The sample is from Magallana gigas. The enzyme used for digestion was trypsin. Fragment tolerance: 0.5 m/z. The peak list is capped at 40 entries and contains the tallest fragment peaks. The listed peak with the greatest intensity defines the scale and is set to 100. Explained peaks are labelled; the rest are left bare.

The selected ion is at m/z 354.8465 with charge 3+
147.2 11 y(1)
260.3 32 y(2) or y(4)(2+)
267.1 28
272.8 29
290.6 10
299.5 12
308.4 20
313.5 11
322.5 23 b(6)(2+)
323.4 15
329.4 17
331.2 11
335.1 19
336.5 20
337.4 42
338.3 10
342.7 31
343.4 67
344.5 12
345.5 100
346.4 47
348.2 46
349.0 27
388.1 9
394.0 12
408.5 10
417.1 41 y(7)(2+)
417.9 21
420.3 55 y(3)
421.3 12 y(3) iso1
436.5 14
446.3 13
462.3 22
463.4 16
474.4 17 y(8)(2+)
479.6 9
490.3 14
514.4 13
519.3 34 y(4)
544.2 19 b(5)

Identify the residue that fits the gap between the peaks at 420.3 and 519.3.
For a gap of 99.0, the match is valine (V), with residue mass 99.1.

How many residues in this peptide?
It has 9 residues.

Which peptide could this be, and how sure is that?
* DNKGEVC[Carbamidomethyl]IK [99%]

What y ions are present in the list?
y1, y3, y4, y7 and y8.

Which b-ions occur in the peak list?
b5 and b6.